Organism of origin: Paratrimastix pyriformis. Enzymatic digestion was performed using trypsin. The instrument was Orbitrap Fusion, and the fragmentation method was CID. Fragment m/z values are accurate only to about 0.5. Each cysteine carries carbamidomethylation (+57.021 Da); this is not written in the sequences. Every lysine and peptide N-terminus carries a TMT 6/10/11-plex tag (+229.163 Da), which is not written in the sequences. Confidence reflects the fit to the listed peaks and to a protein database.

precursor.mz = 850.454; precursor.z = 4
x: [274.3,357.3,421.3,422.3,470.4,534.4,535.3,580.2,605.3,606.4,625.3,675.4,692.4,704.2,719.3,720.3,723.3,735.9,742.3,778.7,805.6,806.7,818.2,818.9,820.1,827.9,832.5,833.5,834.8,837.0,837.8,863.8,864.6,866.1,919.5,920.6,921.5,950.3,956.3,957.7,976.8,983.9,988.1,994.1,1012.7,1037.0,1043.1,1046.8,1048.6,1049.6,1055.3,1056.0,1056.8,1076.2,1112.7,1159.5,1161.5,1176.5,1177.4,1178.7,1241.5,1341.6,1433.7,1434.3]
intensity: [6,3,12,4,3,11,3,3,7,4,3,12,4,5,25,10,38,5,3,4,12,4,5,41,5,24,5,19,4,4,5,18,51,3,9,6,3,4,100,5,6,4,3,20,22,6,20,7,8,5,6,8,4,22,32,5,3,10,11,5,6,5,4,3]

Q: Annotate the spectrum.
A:
y2 274.3
y3 421.3
y3 M+1 422.3
y4 534.4
y4 M+1 535.3
y5 605.3
b4 692.4
y6 719.3
y6 M+1 720.3
b11 2+ 723.3
b5 805.6
b5 M+1 806.7
y7 832.5
y23 3+ 833.5
y15 2+ 837.0
b14 2+ 863.8
y8 919.5
y8 M+1 920.6
b16 2+ 976.8
y9 1048.6
y9 M+1 1049.6
y19 2+ or b18 2+ 1056.0
y10 or b20 2+ 1176.5

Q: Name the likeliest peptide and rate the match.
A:
#1 YVSLLPAADERPGQPQASLQESLNAIM[Oxidation]VR (confidence 99%)

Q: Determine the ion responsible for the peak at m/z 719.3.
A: The signal at m/z 719.3 is annotated y6: the last 6 residues (NAIMVR), charge 1+.